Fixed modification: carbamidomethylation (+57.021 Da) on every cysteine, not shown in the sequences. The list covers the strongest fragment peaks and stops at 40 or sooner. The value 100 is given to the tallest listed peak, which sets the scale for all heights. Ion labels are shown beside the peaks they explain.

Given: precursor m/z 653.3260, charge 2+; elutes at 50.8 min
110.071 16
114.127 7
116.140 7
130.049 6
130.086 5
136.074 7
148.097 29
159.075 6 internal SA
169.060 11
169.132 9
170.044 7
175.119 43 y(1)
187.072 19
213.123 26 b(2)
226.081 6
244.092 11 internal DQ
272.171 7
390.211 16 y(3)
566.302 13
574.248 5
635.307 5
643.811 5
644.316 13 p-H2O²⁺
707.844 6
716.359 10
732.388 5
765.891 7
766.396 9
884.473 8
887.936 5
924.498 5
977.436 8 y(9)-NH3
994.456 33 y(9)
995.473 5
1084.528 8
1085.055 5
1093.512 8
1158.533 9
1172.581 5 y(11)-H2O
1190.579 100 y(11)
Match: (+28.03)-SPVPSAFSDQSR, 0.40
Measured neutral mass: 1304.637 Da

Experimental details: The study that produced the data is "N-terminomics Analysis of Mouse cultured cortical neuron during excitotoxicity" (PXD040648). Species of origin: Mus musculus. Conditions of this sample: strain: C57BL/6; material: primary cortical neurons (embryonic, 7 days in vitro); medium: neurobasal medium with B27; extract: N-terminal peptide enrichment (TAILS); fraction: fraction 1. Proteolysis: trypsin. Instrument: LTQ Orbitrap, HCD.